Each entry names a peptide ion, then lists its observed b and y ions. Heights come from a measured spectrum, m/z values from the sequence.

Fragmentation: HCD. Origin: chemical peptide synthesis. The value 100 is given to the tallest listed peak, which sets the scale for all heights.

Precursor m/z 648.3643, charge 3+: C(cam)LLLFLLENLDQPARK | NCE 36
  147.113 [4.9] y1+
  274.122 [100.0] b2+
  303.214 [7.3] y2+
  374.251 [61.0] y3+
  387.206 [73.2] b3+
  471.304 [61.0] y4+
  500.290 [9.8] b4+
  535.783 [2.4] y9++
  592.325 [17.1] y10++
  599.362 [90.2] y5+
  647.359 [14.6] b5+
  648.867 [12.2] y11++
  714.389 [58.5] y6+
  722.401 [9.8] y12++
  760.443 [9.8] b6+
  778.943 [7.3] y13++
  827.473 [29.3] y7+
  835.485 [2.4] y14++
  941.516 [51.2] y8+
  1070.559 [65.9] y9+
  1183.643 [39.0] y10+
  1296.727 [14.6] y11+
  1443.795 [7.3] y12+

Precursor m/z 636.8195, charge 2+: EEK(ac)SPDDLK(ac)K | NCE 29
  147.113 [9.0] y1+
  259.092 [3.0] b2+
  317.218 [15.0] y2+
  379.208 [8.0] y6++
  422.724 [2.0] y7++
  429.198 [12.0] b3+
  430.302 [9.0] y3+
  507.777 [9.0] y8++
  516.230 [2.0] b4+
  545.329 [9.0] y4+
  660.356 [7.0] y5+
  757.409 [100.0] y6+
  844.441 [61.0] y7+
  1014.547 [11.0] y8+

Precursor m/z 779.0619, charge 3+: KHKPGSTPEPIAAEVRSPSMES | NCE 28
  106.050 [14.3] y1+
  266.161 [42.9] b2+
  394.256 [28.6] b3+
  417.235 [14.3] b8++
  481.756 [71.4] b9++
  530.283 [71.4] b10++
  586.825 [100.0] b11++
  622.343 [85.7] b12++
  657.862 [42.9] b13++
  687.340 [57.1] y13++
  722.383 [28.6] b14++
  793.351 [28.6] y7+
  892.419 [57.1] y8+
  962.505 [100.0] b9+
  985.526 [14.3] b19++
  1021.462 [57.1] y9+
  1035.512 [14.3] y20++
  1051.047 [42.9] b20++
  1092.499 [71.4] y10+
  1163.536 [100.0] y11+
  1373.673 [28.6] y13+

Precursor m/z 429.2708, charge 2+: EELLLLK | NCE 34
  147.113 [68.0] y1+
  259.092 [14.0] b2+
  260.197 [100.0] y2+
  300.228 [2.0] y5++
  372.177 [6.0] b3+
  373.281 [75.0] y3+
  485.261 [3.0] b4+
  486.365 [47.0] y4+
  599.449 [29.0] y5+
  728.492 [3.0] y6+